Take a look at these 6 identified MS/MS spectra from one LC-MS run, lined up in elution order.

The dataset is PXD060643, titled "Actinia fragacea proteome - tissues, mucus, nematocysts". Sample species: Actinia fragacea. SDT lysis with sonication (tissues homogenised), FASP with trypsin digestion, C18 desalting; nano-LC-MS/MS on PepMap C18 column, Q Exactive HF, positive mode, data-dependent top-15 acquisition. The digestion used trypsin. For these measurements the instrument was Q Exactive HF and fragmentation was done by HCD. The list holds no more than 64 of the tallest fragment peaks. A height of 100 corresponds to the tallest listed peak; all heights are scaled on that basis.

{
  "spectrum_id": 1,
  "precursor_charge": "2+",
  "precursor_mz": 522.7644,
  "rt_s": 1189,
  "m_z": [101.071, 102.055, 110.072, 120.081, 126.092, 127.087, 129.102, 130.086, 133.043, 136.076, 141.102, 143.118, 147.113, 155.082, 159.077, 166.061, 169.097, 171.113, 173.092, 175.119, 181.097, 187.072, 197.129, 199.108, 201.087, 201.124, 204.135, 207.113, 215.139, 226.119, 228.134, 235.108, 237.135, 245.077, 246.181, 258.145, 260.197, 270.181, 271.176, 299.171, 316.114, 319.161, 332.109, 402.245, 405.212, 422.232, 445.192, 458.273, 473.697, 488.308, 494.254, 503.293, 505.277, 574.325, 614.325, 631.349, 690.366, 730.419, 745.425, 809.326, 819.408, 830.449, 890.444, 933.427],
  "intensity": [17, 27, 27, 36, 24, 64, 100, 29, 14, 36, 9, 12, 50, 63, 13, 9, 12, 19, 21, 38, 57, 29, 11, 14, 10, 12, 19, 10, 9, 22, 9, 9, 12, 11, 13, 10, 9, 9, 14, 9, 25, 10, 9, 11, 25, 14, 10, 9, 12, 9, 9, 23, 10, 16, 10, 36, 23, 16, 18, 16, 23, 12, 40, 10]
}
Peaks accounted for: 102.055 is immonium E | 127.087 is a2 | 129.102 is y1-H2O | 130.086 is y1-NH3 | 147.113 is y1 | 155.082 is b2 | 226.119 is b3 | 246.181 is y2 | 332.109 is internal ESD | 445.192 is internal SDEL | 488.308 is y4 | 494.254 is y9++ | 690.366 is y6 | 819.408 is y7 | 890.444 is y8
Top candidate: GPAESDELVK
Match probability: 99%
Calculated monoisotopic mass: 1043.5135 Da
Matched intensity: 37%
Backbone bonds with an ion: 7 of 9
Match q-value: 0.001
Protein: Glucose-6-phosphate 1-dehydrogenase (LOC116289479, A0A6P8HAY2)
Location: 505-514

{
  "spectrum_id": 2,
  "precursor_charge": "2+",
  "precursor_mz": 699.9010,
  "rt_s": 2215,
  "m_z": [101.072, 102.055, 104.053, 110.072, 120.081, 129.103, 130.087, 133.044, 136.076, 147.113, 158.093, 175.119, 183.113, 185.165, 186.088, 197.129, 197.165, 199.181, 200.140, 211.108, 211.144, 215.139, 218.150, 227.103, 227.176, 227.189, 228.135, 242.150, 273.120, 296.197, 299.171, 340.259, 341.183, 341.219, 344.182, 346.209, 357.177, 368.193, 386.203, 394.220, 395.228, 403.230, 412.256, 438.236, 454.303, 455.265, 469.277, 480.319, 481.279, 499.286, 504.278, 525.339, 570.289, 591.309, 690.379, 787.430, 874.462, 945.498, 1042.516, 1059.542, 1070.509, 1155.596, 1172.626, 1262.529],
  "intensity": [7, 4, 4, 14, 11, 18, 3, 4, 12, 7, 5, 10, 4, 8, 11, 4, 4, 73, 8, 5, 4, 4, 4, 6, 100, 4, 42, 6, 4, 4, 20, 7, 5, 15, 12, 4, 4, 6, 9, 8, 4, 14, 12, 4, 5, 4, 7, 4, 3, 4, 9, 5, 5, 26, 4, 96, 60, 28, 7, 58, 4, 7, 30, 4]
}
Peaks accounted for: 101.072 is immonium Q | 129.103 is y1-H2O | 130.087 is y1-NH3 | 147.113 is y1 | 158.093 is internal NA-CO | 186.088 is internal NA | 197.129 is internal PV | 199.181 is a2 | 200.140 is y2-H2O | 218.150 is y2 | 227.176 is b2 | 228.135 is internal IN | 273.120 is internal NAS | 299.171 is internal INA | 340.259 is b3 | 341.219 is internal IIN | 346.209 is y3 | 386.203 is y4-NH3 | 394.220 is y8++ | 403.230 is y4 | 412.256 is internal IINA | 454.303 is b4 | 504.278 is y5 | 525.339 is b5 | 570.289 is internal PVSTGQ | 591.309 is y6 | 690.379 is y7 | 787.430 is y8 | 874.462 is y9 | 945.498 is y10 | 1042.516 is y11-NH3 | 1059.542 is y11 | 1155.596 is y12-NH3 | 1172.626 is y12
Top candidate: IIINASPVSTGQAK
Match probability: 99%
Calculated monoisotopic mass: 1397.7878 Da
Matched intensity: 81%
Backbone bonds with an ion: 12 of 13
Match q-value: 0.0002
Protein: Integrin alpha-9-like isoform X1 (LOC116307695, A0A6P8J1S0)
Location: 962-975

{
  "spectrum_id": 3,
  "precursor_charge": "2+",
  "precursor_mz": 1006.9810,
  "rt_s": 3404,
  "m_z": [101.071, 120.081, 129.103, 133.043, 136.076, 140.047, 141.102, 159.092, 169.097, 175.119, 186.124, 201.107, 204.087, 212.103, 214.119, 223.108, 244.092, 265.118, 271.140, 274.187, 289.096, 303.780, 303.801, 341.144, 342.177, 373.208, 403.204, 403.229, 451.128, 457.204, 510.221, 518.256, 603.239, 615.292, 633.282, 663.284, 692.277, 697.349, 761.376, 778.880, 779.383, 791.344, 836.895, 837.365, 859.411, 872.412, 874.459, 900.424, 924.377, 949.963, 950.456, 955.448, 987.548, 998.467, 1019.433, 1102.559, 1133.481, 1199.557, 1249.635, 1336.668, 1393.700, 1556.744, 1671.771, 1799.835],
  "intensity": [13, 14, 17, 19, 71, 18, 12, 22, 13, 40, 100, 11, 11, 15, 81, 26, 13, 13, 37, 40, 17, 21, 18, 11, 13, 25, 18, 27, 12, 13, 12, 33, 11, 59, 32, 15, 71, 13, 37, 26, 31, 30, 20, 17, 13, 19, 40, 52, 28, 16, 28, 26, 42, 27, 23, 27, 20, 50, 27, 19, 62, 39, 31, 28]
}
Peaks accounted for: 120.081 is immonium F | 136.076 is immonium Y | 175.119 is y1 | 186.124 is a2 | 214.119 is b2 | 244.092 is internal GAD | 271.140 is b3 | 274.187 is y2 | 342.177 is b4 | 403.229 is y3 | 457.204 is b5 | 518.256 is y4 | 603.239 is b6-NH3 | 633.282 is y5 | 697.349 is y12++ | 761.376 is y6 | 778.880 is y13++ | 779.383 is y13++ 13C | 874.459 is y7 | 900.424 is y16++ | 949.963 is y17++ | 987.548 is y8 | 998.467 is precursor-NH3++ | 1102.559 is y9 | 1249.635 is y10 | 1336.668 is y11 | 1393.700 is y12 | 1556.744 is y13 | 1671.771 is y14 | 1799.835 is y16
Top candidate: NVGADYGSFDILKDDEVR
Match probability: 99%
Calculated monoisotopic mass: 2011.9487 Da
Matched intensity: 58%
Backbone bonds with an ion: 17 of 17
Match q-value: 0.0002
Protein: Glutaredoxin-3-like (LOC116308978, A0A6P8JCN5)
Location: 183-200

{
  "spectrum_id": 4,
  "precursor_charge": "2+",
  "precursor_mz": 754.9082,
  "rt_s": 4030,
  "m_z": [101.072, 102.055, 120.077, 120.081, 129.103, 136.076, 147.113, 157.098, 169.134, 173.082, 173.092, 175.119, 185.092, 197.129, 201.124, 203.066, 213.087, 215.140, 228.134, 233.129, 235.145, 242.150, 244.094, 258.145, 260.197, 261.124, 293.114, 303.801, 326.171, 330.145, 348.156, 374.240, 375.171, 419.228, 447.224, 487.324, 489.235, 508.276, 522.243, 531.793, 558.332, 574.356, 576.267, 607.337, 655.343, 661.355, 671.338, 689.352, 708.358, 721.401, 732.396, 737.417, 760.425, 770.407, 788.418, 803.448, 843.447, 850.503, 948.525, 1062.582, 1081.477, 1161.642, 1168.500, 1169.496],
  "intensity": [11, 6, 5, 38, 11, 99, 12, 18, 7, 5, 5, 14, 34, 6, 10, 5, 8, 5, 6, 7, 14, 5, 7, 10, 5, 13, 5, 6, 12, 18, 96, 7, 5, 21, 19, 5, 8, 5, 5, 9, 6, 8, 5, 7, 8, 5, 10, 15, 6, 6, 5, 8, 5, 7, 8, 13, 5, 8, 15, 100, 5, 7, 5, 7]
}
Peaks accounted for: 101.072 is immonium Q | 129.103 is y1-H2O | 136.076 is immonium Y | 147.113 is y1 | 157.098 is a2 | 169.134 is internal VP-CO | 185.092 is b2 | 197.129 is internal VP | 201.124 is internal SL | 213.087 is internal PD | 228.134 is internal VQ | 233.129 is internal PY-CO | 258.145 is y2-NH3 | 261.124 is internal PY | 326.171 is internal PDL | 330.145 is b3-H2O | 348.156 is b3 | 374.240 is y3 | 419.228 is a4 | 447.224 is b4 | 487.324 is y4 | 489.235 is internal PDLY | 531.793 is y9++ | 574.356 is y5 | 576.267 is internal PDLYS | 689.352 is internal PDLYSL | 737.417 is y6 | 850.503 is y7 | 1062.582 is y9 | 1161.642 is y10
Top candidate: SPYVPDLYSLVQK
Match probability: 99%
Calculated monoisotopic mass: 1507.7922 Da
Matched intensity: 69%
Backbone bonds with an ion: 9 of 12
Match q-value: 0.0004
Protein: RING-type E3 ubiquitin transferase (LOC116307476, A0A6P8J6U5)
Location: 77-89

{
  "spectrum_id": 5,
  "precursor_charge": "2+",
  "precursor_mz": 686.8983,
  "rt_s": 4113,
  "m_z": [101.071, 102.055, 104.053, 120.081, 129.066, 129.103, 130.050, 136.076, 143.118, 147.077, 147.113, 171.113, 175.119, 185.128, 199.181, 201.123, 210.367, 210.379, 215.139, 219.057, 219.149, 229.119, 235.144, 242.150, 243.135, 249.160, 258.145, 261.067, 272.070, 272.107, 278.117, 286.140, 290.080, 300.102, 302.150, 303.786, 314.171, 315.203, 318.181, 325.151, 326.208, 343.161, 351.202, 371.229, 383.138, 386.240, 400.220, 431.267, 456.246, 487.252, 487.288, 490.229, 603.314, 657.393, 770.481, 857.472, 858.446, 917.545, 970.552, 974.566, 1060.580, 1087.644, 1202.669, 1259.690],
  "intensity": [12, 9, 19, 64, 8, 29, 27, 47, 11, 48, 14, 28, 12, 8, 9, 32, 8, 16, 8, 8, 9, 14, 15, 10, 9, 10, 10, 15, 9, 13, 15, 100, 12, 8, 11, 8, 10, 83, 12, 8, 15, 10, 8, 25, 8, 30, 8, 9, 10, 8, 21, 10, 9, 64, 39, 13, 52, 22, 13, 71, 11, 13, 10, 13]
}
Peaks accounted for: 120.081 is immonium F | 129.103 is y1-H2O | 143.118 is a2 | 147.113 is y1 | 171.113 is b2 | 201.123 is y2-NH3 | 215.139 is internal IT | 229.119 is internal DL | 258.145 is a3 | 286.140 is b3 | 315.203 is y3 | 318.181 is internal LGF | 343.161 is internal GDLG | 386.240 is y4 | 431.267 is internal LGFL | 456.246 is b5 | 487.288 is y5 | 603.314 is b6 | 657.393 is y7 | 770.481 is y8 | 917.545 is y9 | 974.566 is y10 | 1087.644 is y11 | 1202.669 is y12 | 1259.690 is y13
Top candidate: LGDLGFLGITAPAK
Match probability: 99%
Calculated monoisotopic mass: 1371.7762 Da
Matched intensity: 56%
Backbone bonds with an ion: 11 of 13
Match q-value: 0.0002
Protein: Isovaleryl-CoA dehydrogenase, mitochondrial (LOC116296749, A0A6P8HZ27)
Location: 83-96

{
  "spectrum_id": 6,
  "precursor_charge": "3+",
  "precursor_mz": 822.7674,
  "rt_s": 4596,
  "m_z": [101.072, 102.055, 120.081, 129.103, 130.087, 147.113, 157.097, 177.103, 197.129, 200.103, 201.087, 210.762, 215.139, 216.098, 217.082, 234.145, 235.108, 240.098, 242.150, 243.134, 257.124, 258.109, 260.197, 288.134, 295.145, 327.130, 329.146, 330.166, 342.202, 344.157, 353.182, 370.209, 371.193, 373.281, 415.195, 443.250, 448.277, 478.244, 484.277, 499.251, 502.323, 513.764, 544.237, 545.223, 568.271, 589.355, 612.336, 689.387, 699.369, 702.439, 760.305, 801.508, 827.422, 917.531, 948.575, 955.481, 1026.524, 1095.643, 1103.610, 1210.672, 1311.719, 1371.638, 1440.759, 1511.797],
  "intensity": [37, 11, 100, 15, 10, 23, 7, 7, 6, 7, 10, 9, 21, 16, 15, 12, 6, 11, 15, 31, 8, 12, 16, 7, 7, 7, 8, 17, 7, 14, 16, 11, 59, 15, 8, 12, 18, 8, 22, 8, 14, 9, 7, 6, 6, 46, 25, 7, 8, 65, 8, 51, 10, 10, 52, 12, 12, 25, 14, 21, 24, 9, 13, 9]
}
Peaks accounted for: 101.072 is immonium Q | 102.055 is immonium E | 120.081 is immonium F | 129.103 is y1-H2O | 130.087 is y1-NH3 | 147.113 is y1 | 200.103 is internal QA | 201.087 is internal AE | 215.139 is a2 | 216.098 is internal QS | 217.082 is internal TD | 240.098 is internal EQ-H2O | 242.150 is internal QL | 243.134 is b2 | 257.124 is internal QQ | 258.109 is internal EQ | 260.197 is y2 | 295.145 is internal FF | 329.146 is internal QAE | 330.166 is internal LSE | 344.157 is internal QSQ | 353.182 is b3-H2O | 370.209 is internal QLQ | 371.193 is b3 | 373.281 is y3 | 415.195 is internal SQQA | 443.250 is internal LSEL | 484.277 is b4 | 499.251 is internal EQLQ | 502.323 is y4 | 589.355 is y5 | 612.336 is b5 | 699.369 is b6 | 702.439 is y6 | 801.508 is y7 | 827.422 is b7 | 948.575 is y8 | 955.481 is b8 | 1026.524 is b9 | 1095.643 is y9 | 1210.672 is y10 | 1311.719 is y11 | 1371.638 is b12 | 1440.759 is y12 | 1511.797 is y13
Top candidate: IEQLQSQQAETDFFVLSELLK
Match probability: 99%
Calculated monoisotopic mass: 2465.2690 Da
Matched intensity: 85%
Backbone bonds with an ion: 19 of 20
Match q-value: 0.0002
Protein: Sorting nexin-2 (LOC116297462, A0A6P8IA27)
Location: 348-368